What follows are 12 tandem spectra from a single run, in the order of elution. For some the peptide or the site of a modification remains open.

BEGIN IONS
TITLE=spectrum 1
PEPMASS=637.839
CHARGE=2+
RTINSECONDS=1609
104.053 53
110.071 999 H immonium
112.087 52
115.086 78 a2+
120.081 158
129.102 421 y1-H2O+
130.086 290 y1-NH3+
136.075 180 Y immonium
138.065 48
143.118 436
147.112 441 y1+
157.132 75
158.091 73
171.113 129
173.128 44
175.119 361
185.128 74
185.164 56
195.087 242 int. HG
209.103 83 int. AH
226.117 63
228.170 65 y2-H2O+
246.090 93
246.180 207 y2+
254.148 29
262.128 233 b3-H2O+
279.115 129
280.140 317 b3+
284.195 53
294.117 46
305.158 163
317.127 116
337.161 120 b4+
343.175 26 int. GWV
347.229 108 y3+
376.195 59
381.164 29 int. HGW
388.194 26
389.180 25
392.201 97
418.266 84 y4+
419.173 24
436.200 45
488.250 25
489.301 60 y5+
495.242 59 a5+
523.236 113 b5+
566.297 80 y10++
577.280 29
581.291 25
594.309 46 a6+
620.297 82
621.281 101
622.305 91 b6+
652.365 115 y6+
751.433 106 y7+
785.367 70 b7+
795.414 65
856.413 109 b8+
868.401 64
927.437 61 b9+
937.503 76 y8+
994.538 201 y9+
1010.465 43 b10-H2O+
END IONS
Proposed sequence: AAHGWVYAATVK via the M+1 peak (firm)
Elemental formula: C60H88N16O15

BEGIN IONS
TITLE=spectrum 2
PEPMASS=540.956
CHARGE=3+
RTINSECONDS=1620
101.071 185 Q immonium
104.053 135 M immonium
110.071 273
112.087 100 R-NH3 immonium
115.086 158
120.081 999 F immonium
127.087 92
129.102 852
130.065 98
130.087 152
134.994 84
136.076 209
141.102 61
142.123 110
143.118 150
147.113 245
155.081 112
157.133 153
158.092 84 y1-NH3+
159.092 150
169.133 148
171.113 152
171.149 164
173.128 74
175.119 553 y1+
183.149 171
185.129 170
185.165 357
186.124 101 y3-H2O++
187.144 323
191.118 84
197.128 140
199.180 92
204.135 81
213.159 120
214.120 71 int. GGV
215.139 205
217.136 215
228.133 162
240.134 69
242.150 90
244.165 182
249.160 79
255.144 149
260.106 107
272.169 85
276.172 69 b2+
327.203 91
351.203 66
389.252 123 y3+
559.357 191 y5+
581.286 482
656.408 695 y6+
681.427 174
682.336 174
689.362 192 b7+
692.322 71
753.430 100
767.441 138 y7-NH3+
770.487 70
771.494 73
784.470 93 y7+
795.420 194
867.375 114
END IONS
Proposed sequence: FKGGVEAM[+15.9949]QPGITLR via the M+1 peak (firm)
Elemental formula: C71H118N20O21S

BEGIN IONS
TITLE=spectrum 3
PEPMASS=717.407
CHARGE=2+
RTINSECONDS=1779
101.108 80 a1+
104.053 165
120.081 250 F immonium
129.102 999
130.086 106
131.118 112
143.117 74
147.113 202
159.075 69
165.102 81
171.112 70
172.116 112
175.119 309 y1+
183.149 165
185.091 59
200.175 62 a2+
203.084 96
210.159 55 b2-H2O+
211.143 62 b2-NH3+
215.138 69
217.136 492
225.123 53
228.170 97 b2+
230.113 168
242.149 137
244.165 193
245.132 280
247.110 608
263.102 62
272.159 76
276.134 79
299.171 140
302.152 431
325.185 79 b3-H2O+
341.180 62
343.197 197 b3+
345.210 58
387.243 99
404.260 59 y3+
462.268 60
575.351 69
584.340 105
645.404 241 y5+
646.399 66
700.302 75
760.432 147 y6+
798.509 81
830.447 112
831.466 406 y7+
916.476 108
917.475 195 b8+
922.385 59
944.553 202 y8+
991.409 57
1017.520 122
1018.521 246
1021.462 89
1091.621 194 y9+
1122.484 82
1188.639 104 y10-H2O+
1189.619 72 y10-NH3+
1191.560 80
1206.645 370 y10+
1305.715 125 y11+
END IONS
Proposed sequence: KVDFLADQLSK[+14.0157]R (good)
Elemental formula: C64H108N18O19

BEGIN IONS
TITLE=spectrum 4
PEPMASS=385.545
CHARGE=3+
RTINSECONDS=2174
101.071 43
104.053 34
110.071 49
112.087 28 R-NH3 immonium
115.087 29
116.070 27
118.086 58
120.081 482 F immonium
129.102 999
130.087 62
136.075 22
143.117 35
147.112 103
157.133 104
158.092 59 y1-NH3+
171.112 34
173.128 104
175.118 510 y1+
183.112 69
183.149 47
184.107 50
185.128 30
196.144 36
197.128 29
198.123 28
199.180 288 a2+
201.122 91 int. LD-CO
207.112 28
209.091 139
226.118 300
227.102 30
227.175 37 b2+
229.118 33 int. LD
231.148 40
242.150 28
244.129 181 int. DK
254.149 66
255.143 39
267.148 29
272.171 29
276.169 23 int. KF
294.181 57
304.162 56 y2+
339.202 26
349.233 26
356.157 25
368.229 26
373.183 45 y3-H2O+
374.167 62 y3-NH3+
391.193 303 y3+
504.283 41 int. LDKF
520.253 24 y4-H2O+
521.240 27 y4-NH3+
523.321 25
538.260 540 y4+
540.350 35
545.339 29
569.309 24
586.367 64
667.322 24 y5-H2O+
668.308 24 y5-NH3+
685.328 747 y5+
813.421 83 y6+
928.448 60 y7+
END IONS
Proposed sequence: LLDKFFSER (fair)

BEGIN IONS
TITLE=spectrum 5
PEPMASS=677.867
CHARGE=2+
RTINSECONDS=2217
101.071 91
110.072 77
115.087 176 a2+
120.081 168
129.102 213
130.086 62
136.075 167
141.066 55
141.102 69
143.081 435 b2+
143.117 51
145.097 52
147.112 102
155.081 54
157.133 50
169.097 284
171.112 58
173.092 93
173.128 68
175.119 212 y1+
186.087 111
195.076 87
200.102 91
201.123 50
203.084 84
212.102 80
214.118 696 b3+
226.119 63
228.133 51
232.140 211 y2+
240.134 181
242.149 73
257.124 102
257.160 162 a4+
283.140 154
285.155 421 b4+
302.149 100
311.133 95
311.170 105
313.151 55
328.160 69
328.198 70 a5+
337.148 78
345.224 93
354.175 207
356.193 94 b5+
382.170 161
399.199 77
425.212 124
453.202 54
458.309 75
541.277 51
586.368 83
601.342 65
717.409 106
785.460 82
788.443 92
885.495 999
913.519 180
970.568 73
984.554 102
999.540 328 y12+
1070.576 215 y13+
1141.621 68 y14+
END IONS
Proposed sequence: AAAAAAAAAAAARGGGR (speculative); or AAAAGQALPSWRR (speculative)

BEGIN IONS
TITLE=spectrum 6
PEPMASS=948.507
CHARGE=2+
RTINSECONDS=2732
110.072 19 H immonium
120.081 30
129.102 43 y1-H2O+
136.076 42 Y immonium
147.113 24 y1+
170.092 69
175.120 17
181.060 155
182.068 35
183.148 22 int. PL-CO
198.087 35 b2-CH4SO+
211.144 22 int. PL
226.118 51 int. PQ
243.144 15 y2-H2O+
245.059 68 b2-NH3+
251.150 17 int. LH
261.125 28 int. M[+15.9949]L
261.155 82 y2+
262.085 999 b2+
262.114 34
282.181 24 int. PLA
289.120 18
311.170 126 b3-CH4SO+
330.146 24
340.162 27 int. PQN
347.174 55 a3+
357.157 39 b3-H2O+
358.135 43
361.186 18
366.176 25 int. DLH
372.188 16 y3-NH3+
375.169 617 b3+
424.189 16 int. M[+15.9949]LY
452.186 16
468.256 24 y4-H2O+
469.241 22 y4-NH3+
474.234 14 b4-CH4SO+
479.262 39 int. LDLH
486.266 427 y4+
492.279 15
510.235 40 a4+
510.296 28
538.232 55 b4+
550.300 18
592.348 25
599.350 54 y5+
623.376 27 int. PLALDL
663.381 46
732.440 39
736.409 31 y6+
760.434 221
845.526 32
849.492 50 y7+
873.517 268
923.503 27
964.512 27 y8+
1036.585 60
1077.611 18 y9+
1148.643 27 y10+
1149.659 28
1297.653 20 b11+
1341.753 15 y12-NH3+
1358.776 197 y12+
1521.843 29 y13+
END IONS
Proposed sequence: NM[+15.9949]LYPLALDLHIPQNK (fair)

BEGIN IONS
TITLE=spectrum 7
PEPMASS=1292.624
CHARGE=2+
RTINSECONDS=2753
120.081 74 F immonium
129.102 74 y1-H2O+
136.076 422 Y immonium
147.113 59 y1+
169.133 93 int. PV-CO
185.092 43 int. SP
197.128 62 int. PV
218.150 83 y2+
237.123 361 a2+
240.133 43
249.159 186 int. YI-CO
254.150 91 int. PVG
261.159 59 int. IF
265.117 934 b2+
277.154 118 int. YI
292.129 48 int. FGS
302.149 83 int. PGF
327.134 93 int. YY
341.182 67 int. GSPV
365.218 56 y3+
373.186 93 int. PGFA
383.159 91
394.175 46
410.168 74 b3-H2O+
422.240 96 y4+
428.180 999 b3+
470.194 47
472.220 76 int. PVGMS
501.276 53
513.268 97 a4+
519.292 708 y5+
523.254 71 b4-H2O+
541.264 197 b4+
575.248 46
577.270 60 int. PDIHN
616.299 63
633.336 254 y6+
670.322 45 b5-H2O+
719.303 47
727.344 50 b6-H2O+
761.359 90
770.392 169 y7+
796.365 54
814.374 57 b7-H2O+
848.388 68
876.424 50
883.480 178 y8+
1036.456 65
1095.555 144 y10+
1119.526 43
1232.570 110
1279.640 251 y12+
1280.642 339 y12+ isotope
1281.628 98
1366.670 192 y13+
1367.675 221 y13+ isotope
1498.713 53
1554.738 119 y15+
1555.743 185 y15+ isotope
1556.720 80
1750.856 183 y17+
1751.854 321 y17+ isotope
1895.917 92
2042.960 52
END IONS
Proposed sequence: TYYIFGSPVGMSPSPDIHNPGFAK via the M+2 peak (firm)
Elemental formula: C120H172N28O34S

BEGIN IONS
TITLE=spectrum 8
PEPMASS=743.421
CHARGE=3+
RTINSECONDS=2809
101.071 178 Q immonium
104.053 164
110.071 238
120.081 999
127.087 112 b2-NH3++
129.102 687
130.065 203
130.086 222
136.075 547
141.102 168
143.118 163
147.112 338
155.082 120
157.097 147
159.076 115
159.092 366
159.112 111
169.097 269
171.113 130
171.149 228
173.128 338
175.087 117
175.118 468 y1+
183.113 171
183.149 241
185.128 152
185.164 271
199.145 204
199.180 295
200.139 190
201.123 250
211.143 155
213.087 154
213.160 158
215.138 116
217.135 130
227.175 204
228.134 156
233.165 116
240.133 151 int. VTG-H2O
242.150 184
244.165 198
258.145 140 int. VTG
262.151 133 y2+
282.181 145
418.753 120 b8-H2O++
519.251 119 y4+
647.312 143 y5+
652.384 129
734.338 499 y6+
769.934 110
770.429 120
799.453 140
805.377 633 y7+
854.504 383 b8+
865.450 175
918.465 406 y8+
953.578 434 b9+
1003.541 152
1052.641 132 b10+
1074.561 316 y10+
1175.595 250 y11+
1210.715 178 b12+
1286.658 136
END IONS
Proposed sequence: RLAVLETAVVTGVLASQEQSR via the M+1 peak (firm)
Elemental formula: C95H167N29O32

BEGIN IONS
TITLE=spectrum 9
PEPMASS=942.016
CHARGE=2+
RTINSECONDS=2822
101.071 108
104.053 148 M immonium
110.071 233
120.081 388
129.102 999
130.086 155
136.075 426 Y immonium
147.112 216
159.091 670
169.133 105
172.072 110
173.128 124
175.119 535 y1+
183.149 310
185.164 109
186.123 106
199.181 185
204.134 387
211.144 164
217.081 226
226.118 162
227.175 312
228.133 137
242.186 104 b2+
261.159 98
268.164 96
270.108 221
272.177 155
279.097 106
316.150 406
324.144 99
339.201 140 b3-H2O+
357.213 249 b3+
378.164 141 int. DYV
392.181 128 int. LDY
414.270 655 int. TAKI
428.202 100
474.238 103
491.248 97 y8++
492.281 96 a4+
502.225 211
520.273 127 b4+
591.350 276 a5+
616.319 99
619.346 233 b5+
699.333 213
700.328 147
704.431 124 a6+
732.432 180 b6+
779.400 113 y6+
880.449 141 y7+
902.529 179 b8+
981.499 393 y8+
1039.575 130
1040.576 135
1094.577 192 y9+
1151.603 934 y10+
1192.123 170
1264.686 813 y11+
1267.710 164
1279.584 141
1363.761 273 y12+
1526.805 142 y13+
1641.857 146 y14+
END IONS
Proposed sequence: KLDYVLGLTTAKIM[+31.9898]ER (good)
Elemental formula: C83H143N21O26S

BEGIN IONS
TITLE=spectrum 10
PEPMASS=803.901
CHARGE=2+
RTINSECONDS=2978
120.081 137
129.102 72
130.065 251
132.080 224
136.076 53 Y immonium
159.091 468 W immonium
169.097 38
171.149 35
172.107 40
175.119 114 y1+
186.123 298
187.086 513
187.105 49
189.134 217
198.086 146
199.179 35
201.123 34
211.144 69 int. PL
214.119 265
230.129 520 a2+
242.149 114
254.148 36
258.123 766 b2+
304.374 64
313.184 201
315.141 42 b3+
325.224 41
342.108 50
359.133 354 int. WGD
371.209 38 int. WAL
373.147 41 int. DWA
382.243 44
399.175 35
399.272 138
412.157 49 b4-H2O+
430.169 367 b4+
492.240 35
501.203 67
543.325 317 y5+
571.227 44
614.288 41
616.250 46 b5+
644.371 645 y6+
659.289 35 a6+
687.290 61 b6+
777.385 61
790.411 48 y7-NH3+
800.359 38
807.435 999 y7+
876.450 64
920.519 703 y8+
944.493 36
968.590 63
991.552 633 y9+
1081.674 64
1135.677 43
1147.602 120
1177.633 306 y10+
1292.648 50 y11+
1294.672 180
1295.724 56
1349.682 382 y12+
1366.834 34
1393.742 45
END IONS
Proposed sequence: AWGDWALYTASPLR (firm)
Elemental formula: C76H107N19O20

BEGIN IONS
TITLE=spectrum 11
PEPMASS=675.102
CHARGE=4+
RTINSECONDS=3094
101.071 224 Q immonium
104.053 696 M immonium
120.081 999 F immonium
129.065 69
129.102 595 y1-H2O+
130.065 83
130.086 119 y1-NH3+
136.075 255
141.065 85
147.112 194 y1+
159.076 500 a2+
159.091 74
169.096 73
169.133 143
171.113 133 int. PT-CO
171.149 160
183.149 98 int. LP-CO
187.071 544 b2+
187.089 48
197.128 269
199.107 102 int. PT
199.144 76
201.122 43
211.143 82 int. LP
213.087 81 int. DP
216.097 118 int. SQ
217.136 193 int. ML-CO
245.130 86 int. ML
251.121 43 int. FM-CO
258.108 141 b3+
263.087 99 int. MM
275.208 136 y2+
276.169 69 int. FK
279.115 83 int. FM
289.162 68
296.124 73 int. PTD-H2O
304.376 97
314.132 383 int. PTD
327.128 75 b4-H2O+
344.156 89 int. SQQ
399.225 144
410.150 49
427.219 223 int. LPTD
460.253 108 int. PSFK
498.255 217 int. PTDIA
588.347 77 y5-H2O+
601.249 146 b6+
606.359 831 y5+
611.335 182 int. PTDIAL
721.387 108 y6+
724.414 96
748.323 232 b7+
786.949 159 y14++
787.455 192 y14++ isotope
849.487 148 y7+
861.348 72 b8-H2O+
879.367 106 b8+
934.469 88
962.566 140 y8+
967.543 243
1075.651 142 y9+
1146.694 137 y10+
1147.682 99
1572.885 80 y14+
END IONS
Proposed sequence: DAASQQFMMLPTDIALLKDPSFKK via the M+2 peak (firm)
Elemental formula: C121H195N29O36S2

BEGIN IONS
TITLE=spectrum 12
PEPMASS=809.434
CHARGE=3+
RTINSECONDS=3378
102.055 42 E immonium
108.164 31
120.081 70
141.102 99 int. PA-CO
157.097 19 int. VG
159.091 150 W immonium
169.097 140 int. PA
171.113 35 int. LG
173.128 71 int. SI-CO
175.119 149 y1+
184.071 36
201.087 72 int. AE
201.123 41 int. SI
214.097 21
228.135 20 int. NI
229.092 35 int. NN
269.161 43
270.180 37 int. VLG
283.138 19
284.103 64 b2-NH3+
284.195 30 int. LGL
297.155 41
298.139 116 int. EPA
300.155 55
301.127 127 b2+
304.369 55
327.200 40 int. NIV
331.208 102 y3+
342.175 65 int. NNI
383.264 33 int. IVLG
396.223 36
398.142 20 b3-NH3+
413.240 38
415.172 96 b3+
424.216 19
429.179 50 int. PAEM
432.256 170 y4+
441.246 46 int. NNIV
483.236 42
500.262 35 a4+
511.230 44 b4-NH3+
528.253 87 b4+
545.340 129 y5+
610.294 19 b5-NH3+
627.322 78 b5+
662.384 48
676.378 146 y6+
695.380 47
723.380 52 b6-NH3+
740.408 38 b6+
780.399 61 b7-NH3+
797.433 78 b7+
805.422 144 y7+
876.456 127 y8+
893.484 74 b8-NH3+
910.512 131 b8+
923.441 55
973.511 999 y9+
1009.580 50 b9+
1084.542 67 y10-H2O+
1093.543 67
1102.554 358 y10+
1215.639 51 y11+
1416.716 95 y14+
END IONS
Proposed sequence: WNNIVLGLVGGSIEPAEMITGVR via the M+1 peak (firm)
Elemental formula: C108H177N29O32S

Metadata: Species sampled: Prorocentrum donghaiense. Recorded for this sample: material: cells (field phytoplankton); setting: coastal sea, dinoflagellate bloom area; extract: tryptic peptides, high-pH reversed-phase fraction. The proteins underwent trypsin digestion. Note that the data were acquired on Q Exactive HF with HCD fragmentation.